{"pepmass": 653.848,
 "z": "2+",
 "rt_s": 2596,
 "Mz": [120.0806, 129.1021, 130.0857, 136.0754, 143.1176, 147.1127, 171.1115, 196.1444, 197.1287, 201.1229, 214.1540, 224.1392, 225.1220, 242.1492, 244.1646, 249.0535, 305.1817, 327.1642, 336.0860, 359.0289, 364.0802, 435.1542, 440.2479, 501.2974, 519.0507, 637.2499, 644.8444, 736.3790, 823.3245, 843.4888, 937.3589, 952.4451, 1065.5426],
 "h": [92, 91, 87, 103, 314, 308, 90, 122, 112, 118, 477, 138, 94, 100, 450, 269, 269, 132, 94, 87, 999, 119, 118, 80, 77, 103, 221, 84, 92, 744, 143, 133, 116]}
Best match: QLLSEYESLPK (0.99)
Modified residues: none
Molecular formula: C59H95N13O20
Monoisotopic mass: 1305.6816 Da
Explained intensity: 34%
Backbone bonds with an ion: 4 of 10
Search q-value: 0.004
Stretches of unproven order: Q1-L2, L3-E5, Y6-L9
Marked peaks: y1-18 at 129.1021, y1-17 at 130.0857, imm Y at 136.0754, y1 at 147.1127, a2 at 214.1540, b2-18 at 224.1392, b2-17 at 225.1220, b2 at 242.1492, y2 at 244.1646, parent-18^2 at 644.8444, y6 at 736.3790, y9 at 1065.5426

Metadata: The sample originates from Xenopus laevis. Cleavage enzyme: trypsin. These spectra were measured on Q Exactive Plus.